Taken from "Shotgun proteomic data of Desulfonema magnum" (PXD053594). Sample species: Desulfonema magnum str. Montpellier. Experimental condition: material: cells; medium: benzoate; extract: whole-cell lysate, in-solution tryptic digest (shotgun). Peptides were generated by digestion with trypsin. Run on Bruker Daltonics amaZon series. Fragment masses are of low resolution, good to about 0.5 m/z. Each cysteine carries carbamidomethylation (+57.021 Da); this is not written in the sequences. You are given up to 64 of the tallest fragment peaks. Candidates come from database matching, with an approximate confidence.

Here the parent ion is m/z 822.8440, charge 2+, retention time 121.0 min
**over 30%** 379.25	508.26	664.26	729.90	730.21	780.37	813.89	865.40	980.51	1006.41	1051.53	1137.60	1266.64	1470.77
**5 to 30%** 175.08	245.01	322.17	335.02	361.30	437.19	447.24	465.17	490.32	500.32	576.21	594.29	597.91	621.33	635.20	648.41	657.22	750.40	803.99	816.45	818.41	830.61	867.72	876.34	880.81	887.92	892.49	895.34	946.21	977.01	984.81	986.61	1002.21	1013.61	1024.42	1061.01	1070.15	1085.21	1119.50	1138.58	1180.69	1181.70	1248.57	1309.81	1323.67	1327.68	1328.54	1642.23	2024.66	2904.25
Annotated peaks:
ion	m/z
y_1	175.08
y_2	322.17
y_3	379.25
y_4	508.26
y_5	621.33
y_6	750.40
y_7	865.40
y_8	980.51
y_9	1051.53
y_10	1180.69
y_11	1327.68
y_11 2+	664.26
y_12 2+	729.90
b_4	465.17
b_5	594.29
b_7	780.37
b_8	895.34
b_9	1024.42
b_10	1137.60
b_11	1266.64
b_12	1323.67
b_13	1470.77
y_3-H2O	361.30
y_4-H2O	490.32
b_4-H2O	447.24
b_5-H2O	576.21
b_9-H2O	1006.41
b_10-H2O	1119.50
b_11-H2O	1248.57
a_4	437.19
parent-H2O 2+	813.89
b_10 iso1	1138.58
y_11 iso1	1328.54
Proposed peptide: SVMFEADDEIEGFR
Estimated confidence: confident, 99%
Elemental formula: C71H105N17O26S; Precursor mass error: -24.5 ppm; Bond coverage: 12 of 13; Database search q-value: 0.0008; Protein match: Cadherin domain-containing protein, DUF4347 (dnm_038860, A0A975BLU0); Neutral mass: 1643.673 Da